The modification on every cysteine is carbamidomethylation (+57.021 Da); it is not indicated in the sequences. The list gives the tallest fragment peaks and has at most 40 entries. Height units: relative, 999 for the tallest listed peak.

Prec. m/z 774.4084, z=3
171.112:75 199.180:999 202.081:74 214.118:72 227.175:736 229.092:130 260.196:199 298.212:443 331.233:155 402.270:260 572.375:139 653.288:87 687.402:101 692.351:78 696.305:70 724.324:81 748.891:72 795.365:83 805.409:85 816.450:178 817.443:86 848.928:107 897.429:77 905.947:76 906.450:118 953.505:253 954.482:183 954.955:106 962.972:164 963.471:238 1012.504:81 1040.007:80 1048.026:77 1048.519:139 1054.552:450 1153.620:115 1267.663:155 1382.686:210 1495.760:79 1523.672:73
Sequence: LIAVNNSNLDNVTHEDAVAALK
Confidence in the match: 99%
Modified residues: none; Chemical formula: C99H165N29O35; Calculated monoisotopic mass: 2320.2023 Da; Error: +0.5 ppm; Intensity explained: 86%; Bond coverage: 18 of 21; Protein: DLG1 (MEDL_20733, A0A8S3RHZ5); Protein positions: 329-350; Measured neutral mass: 2320.203 Da
Peak assignments: 171.11 is AV internal, 199.18 is a2, 202.08 is NS internal, 214.12 is VN internal, 227.18 is b2, 229.09 is NN internal, 260.20 is y2, 298.21 is b3, 331.23 is y3, 402.27 is y4, 572.38 is y6, 687.40 is y7, 805.41 is y15++, 816.45 is y8, 848.93 is y16++, 897.43 is y17-NH3++, 905.95 is y17++, 906.45 is y17++ iso1, 953.51 is y9, 962.97 is y18++, 963.47 is y18++ iso1, 1012.50 is y19++, 1048.03 is y20++, 1048.52 is y20++ iso1, 1054.55 is b10, 1153.62 is y11, 1267.66 is b12, 1382.69 is y13, 1495.76 is y14

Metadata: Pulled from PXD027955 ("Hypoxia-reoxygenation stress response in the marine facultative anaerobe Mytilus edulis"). Derived from Mytilus edulis. The proteins underwent trypsin digestion. Spectra from Q Exactive.